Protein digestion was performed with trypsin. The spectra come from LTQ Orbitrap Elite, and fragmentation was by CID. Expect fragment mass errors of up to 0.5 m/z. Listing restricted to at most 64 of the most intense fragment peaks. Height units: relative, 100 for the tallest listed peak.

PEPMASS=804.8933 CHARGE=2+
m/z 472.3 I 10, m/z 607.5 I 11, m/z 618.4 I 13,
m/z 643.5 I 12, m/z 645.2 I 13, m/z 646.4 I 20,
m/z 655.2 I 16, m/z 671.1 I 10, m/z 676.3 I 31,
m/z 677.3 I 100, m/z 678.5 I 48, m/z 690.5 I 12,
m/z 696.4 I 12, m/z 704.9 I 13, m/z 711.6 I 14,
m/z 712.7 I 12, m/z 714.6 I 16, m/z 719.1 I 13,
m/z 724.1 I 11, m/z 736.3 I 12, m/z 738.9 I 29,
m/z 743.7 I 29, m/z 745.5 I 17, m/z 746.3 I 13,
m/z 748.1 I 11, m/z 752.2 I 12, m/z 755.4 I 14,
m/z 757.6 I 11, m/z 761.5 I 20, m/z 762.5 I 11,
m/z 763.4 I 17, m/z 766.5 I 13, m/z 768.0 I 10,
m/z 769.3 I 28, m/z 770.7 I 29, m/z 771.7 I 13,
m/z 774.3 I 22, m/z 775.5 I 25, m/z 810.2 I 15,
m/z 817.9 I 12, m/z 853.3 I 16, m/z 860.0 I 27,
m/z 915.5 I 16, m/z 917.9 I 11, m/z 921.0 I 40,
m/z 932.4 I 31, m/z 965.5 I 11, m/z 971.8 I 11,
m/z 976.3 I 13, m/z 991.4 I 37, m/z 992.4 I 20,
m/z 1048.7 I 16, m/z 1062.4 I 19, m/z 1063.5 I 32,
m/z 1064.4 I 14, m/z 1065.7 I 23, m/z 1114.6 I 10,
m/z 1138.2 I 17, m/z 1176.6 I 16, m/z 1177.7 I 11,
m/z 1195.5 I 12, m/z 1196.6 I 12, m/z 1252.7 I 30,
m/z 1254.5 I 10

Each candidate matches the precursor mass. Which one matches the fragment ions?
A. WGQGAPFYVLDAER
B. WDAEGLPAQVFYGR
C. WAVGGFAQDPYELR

C; WAVGGFAQDPYELR. Matches among the b and y ions: 1 for A, 3 for B and 9 for C.

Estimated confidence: very high, 99%
Peak annotations:
m/z 677.3: y5
m/z 991.4: y8
m/z 1195.5: y10
m/z 1252.7: y11
m/z 676.3: y12++
m/z 932.4: b9
m/z 774.3: y6-H2O
m/z 678.5: y5 isotope
m/z 992.4: y8 isotope
m/z 1196.6: y10 isotope